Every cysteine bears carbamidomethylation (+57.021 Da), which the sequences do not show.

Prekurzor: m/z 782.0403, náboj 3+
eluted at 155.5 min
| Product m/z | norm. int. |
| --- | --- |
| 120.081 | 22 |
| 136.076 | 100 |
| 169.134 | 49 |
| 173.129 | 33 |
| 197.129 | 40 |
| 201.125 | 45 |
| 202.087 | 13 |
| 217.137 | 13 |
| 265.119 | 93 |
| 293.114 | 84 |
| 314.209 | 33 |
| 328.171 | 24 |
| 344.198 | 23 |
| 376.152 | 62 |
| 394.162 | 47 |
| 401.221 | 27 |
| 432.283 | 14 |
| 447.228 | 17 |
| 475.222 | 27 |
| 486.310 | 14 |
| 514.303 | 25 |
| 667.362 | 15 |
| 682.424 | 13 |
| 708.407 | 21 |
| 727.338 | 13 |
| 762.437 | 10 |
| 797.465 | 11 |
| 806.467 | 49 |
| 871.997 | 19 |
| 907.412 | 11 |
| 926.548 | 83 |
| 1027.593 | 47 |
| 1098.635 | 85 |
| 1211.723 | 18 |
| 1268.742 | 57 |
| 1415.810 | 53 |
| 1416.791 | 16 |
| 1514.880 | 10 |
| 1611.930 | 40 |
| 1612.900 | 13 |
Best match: RFEISCNLSLDAMEEFLNR (low)
Neutral mass: 2343.099 Da
Labelled peaks:
immonium F 120.081
b7 907.412

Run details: Sample organism: Homo sapiens. The sample: strain: HEK293T; material: nuclear extract; extract: pull-down with biotinylated G4-containing core promoter DNA; treatment: vehicle (DMSO). Protein cleavage by trypsin. Acquisition details: instrument Orbitrap Exploris 480, fragmentation HCD.